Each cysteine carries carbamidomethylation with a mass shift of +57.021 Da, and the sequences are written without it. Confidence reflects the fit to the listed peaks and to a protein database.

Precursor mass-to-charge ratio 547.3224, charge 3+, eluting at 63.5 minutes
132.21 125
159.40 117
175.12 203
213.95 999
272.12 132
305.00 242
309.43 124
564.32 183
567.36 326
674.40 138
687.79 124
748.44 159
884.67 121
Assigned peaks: y1 175.12 | y4 564.32 | y6 748.44 | b5 567.36
Top candidate: RPTLVPVEAIEFLR (probable)
Elemental formula: C76H126N20O20; Calculated mass: 1638.9457 Da; Precursor mass error: -0.2 ppm; Intensity explained: 29%; Bonds covered: 4 of 13; Species: Mycobacterium tuberculosis; Measured neutral mass: 1638.945 Da; Order not shown by the fragments: R1-V5, P6-E8, A9-I10, E11-L13

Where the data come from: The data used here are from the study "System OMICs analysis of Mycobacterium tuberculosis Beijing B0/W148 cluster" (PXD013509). Sample origin: Mycobacterium tuberculosis. Cells grown statically in Middlebrook 7H9 with OADC, bead-beating lysis, SDS/DTT, 1D SDS-PAGE, in-gel trypsin digestion (fractionated or total load), C18 cleanup; nano-LC C18 with Q Exactive HF, data-dependent top-25 HCD. Experimental condition: material: cells; medium: Middlebrook 7H9 with OADC; extract: whole-cell lysate, in-gel trypsin digest. Cleavage enzyme: trypsin.